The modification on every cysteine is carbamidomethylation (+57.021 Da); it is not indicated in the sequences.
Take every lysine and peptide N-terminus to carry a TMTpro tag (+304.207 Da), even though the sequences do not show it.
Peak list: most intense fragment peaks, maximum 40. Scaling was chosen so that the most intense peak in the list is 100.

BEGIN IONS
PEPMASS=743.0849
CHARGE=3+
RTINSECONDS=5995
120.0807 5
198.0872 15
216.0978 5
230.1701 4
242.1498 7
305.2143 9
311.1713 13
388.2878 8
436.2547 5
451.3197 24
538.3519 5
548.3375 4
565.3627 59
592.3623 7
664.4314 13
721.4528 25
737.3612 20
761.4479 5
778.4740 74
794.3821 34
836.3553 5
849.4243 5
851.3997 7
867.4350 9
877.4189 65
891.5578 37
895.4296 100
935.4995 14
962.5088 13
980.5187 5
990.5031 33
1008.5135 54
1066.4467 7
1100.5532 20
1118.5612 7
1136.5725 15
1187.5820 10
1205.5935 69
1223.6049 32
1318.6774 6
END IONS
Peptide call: MDWGTLQSILGGVNK
Posterior probability: 99%
Modified residues: only the fixed ones; Formula: C87[13C]14H165N21[15N]4O28S; Theoretical neutral mass: 2226.2328 Da; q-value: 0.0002; Source protein: Gap junction beta-2 protein (Gjb2, P21994); Residues: 1-15; Species: Rattus norvegicus; Precursor neutral mass: 2226.233 Da
Peak labels:
895.4296: b5+
778.4740: y5+
1205.5935: b8-H2O+
877.4189: b5-H2O+
565.3627: y2+
1008.5135: b6+
891.5578: y6+
794.3821: b4+
990.5031: b6-H2O+
1223.6049: b8+
721.4528: y4+
451.3197: y1+
737.3612: b3+
1136.5725: b7+
198.0872: QS-H2O internal
664.4314: y3+
867.4350: a5+
305.2143: intact tag
242.1498: LQ internal
1118.5612: b7-H2O+
1318.6774: b9-H2O+
980.5187: a6+
761.4479: y5-NH3+
216.0978: QS internal
436.2547: b1+
548.3375: y2-NH3+

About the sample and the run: The sample was sourced from Rattus norvegicus. The proteins underwent trypsin digestion. The instrument in this experiment was Q Exactive HF.